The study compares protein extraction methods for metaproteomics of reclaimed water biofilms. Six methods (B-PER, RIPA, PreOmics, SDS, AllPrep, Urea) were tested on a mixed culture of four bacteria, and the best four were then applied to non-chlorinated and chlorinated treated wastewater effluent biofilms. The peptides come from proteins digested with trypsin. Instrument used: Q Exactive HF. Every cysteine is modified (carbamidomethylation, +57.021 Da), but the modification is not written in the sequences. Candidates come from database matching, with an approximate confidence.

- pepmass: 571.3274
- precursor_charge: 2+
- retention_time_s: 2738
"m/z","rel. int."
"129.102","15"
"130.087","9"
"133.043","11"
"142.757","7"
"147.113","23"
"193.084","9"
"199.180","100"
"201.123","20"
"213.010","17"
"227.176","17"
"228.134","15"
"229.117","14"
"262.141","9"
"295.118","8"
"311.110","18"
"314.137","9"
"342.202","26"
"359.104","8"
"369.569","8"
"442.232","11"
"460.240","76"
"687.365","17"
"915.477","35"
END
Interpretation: LIDIVQPTDK
Posterior probability: 99%
Modified residues: none
Formula: C51H88N12O17
Theoretical neutral mass: 1140.6390 Da
Backbone bonds with an ion: 6 of 9
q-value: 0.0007
Organism: Acinetobacter junii
Measured neutral mass: 1140.640 Da
Identified fragments:
129.10	y1-H2O
130.09	y1-NH3
147.11	y1
199.18	a2
201.12	int(ID-CO)
227.18	b2
228.13	int(VQ)
229.12	int(ID)
262.14	y2
314.14	int(PTD)
342.20	b3
442.23	y4-H2O
460.24	y4
687.37	y6
915.48	y8